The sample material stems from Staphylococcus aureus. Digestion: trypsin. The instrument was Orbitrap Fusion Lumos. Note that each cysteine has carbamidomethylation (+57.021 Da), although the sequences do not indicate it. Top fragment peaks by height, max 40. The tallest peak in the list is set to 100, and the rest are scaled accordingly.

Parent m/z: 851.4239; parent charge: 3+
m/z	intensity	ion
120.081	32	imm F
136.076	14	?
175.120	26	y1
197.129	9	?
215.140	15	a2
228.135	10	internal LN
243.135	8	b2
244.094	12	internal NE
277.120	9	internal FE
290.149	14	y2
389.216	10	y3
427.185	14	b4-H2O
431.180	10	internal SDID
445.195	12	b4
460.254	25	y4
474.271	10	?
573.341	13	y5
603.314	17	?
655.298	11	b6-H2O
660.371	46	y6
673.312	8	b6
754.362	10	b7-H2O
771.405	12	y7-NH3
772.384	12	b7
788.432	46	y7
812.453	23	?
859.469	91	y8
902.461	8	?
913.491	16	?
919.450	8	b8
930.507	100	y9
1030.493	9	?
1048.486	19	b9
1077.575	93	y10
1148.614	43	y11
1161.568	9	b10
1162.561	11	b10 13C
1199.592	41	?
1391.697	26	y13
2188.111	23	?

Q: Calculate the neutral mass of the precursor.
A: 2551.250 Da, the result of (m/z minus 1.00728) times 3.

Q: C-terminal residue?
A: Arginine, written R.

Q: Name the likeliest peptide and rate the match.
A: ELSDIDVFELNEAFAAQSLAVDR
Assignment confidence: 99%

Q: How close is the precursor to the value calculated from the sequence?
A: That is an error of +2.2 ppm, since the calculated m/z is 851.4220.

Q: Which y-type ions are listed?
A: y1, y2, y3, y4, y5, y6, y7, y8, y9, y10, y11 and y13.